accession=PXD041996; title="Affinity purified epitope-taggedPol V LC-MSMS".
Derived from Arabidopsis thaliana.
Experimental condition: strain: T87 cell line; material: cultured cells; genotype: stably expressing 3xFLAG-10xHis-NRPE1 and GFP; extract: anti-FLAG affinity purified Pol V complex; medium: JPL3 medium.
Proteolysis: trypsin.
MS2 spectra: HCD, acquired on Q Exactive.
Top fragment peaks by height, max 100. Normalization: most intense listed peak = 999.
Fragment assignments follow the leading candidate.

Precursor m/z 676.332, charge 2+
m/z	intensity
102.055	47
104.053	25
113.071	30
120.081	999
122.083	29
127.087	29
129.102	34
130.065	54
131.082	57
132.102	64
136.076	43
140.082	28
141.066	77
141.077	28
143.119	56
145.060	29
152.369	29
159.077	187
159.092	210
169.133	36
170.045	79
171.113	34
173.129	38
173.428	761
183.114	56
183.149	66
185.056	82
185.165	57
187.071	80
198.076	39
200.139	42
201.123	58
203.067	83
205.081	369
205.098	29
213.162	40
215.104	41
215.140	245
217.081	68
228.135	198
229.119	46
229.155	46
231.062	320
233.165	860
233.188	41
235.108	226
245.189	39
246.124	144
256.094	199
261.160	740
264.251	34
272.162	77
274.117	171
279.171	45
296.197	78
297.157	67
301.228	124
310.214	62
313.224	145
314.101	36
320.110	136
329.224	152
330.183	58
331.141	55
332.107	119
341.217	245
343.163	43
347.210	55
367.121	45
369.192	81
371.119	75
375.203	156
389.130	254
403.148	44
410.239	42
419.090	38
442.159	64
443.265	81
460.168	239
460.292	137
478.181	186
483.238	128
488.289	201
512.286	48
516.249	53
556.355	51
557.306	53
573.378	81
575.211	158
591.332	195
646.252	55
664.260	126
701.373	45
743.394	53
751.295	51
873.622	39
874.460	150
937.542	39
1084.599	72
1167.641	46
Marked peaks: y2 at 205.08, y3 at 320.11, y5 at 478.18, y6 at 664.26, y7 at 751.30, b2 at 261.16, b5 at 488.29, y2-H2O at 187.07, y4-H2O at 403.15, y5-H2O at 460.17, y6-H2O at 646.25, a2 at 233.17, a5 at 460.29, internal-IGG at 228.14, internal-TDD-H2O at 314.10, internal-SWG at 331.14, internal-TDD at 332.11, internal-IGGL at 341.22, internal-FIGG at 375.20, internal-GTDD at 389.13, imm(F) at 120.08, imm(W) at 159.09
Suggested sequence: LFIGGLSWGTDDA, 0.99
Molecular formula: C62H90N14O20
Intensity explained: 46%
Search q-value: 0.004
Measured neutral mass: 1350.649 Da
Residues whose order the peaks leave open: L1-F2, I3-G5, G9-T10, D12-A13